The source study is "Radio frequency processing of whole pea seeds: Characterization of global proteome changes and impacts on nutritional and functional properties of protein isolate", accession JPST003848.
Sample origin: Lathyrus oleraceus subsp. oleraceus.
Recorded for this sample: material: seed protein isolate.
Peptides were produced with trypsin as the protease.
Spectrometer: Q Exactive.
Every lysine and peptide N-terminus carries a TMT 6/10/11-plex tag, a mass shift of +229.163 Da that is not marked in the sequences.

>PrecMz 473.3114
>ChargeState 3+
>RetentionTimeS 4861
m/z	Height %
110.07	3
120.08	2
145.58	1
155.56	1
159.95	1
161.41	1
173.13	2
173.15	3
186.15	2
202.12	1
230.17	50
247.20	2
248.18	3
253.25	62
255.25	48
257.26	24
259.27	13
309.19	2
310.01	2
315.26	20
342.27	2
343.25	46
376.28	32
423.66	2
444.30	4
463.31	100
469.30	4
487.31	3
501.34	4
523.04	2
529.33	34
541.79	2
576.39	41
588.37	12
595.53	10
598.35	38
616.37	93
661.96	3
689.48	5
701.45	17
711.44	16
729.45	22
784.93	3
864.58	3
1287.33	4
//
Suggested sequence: IWSILISK (0.99)
Formula: C63[13C]8H118N12[15N]2O15; Theoretical neutral mass: 1416.9110 Da; Matched intensity: 71%; Protein: Uncharacterized protein (KIW84_032929, A0A9D4XYV0); Precursor neutral mass: 1416.912 Da; Order not fixed by the main ion series: none
Assignments: 230.17 intact tag; 315.26 a1; 343.25 b1; 376.28 y1; 463.31 y2; 501.34 a2; 529.33 b2; 576.39 y3; 588.37 a3; 598.35 b3-H2O; 616.37 b3; 689.48 y4; 701.45 a4; 711.44 b4-H2O; 729.45 b4